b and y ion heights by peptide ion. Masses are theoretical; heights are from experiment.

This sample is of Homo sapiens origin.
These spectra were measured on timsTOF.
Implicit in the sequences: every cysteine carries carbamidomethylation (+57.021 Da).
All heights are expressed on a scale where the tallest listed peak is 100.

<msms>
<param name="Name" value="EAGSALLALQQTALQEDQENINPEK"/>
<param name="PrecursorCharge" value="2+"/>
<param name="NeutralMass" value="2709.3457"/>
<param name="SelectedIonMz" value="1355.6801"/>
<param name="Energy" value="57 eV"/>
<Mz>373.2082 487.2511 529.2617 600.3351 642.3457 713.3828 714.3781 826.4669 843.4207 954.5255 971.4792 1082.5841 1086.5062 1215.5488 1343.6074 1367.7529 1628.7762</Mz>
<y>58 32 89 100 37 13 36 32 31 58 28 36 28 31 6 18 29</y>
<assignment>"y3" "y4" "b6" "y5" "b7" "b8" "y6" "b9" "y7" "b10" "y8" "b11" "y9" "y10" "y11" "b14" "y14"</assignment>
</msms>

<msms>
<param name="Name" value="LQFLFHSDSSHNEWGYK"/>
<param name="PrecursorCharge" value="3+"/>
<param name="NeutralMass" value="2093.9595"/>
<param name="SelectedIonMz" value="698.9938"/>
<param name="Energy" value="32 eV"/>
<Mz>367.1976 389.2183 553.2769 611.7598 796.3624 797.3395 853.8815 927.4157 991.4450 1107.4854 1309.5443</Mz>
<y>79 57 73 100 65 66 50 85 79 52 40</y>
<assignment>"y3" "b3" "y4" "y10(2+)" "y6" "y13(2+)" "y14(2+)" "y15(2+)" "y16(2+)" "y9" "y11"</assignment>
</msms>

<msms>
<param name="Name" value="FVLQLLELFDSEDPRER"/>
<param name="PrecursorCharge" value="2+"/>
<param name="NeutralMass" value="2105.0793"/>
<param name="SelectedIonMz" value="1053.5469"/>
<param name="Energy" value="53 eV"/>
<Mz>247.1441 488.2867 557.3154 601.3708 714.4549 843.4975 888.4170 956.5815 1103.6499 1150.5123</Mz>
<y>60 93 51 46 52 74 93 83 100 10</y>
<assignment>"b2" "b4" "y4" "b5" "b6" "b7" "y7" "b8" "b9" "y9"</assignment>
</msms>

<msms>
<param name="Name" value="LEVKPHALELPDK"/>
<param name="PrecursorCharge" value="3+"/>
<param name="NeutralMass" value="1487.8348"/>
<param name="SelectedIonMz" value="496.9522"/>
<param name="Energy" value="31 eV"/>
<Mz>262.1397 342.2024 359.1925 388.2267 444.7687 461.7533 472.2766 509.2900 510.2797 574.3271 601.3192 623.8613 688.3826 714.4033 775.4461 785.4404 922.4993 1017.5728 1019.5520</Mz>
<y>44 44 100 33 42 72 40 46 59 53 62 31 38 17 29 53 26 22 61</y>
<assignment>"y2" "b3" "y3" "b7(2+)" "b8(2+)" "y8(2+)" "y4" "b9(2+)" "y9(2+)" "y10(2+)" "y5" "y11(2+)" "y12(2+)" "y6" "b7" "y7" "y8" "b9" "y9"</assignment>
</msms>

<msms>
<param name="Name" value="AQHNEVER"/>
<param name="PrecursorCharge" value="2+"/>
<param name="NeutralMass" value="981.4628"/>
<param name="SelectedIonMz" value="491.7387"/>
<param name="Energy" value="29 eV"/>
<Mz>337.1619 532.2725 580.2474 646.3155 679.3158 783.3744</Mz>
<y>67 19 100 79 32 61</y>
<assignment>"b3" "y4" "b5" "y5" "b6" "y6"</assignment>
</msms>

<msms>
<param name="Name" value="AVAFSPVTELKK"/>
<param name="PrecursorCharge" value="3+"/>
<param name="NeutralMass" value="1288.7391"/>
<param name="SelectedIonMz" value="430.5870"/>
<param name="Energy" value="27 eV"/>
<Mz>242.1499 407.7553 451.2713 476.2504 517.3344 618.3821 717.4505 814.5033 901.5353</Mz>
<y>56 52 90 19 46 100 53 18 48</y>
<assignment>"b3" "y7(2+)" "y8(2+)" "b5" "y4" "y5" "y6" "y7" "y8"</assignment>
</msms>